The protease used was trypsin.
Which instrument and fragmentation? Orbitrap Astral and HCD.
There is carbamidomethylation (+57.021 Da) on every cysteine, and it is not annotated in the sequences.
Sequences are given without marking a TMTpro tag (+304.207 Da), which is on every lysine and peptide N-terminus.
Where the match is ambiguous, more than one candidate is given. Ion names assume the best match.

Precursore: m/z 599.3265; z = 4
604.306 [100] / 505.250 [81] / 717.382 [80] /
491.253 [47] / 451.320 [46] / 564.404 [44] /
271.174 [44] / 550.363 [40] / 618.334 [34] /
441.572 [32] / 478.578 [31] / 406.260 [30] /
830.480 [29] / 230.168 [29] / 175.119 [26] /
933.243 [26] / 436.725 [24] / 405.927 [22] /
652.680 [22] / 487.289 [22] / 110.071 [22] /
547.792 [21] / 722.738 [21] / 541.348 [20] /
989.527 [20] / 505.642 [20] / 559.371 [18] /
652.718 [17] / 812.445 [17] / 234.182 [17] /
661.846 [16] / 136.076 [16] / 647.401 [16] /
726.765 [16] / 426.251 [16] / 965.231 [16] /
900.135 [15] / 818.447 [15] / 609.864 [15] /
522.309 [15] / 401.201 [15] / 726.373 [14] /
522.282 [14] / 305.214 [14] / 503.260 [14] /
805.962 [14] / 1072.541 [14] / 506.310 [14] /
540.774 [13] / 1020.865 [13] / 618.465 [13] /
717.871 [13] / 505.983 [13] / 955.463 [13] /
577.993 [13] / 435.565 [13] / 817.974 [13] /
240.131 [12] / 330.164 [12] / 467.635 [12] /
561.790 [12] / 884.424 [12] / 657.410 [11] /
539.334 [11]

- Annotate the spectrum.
  y1 +R = 175.119; y4 +AQE = 503.260; y5 +T = 604.306; y6 +L = 717.382; y7 +I = 830.480; b4²⁺ = 401.201; b5²⁺ +A = 436.725; b6²⁺ +H = 505.250; b7²⁺ +I = 561.790; b8²⁺ +I = 618.334; b9²⁺ +S = 661.846; b9³⁺ = 441.572; b10²⁺ +E = 726.373; b11³⁺ +L = 522.282; b10-NH3²⁺ = 717.871; int. ISE = 330.164; imm H = 110.071; whole tag = 305.214

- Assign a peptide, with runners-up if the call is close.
  CQHAAHIISELILTAQER
Probability correct: 99%

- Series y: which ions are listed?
  y1, y4, y5, y6 and y7.

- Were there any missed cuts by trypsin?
  No missed cleavages.

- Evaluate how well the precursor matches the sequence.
  That is an error of -1.7 ppm, since the calculated m/z is 599.3275.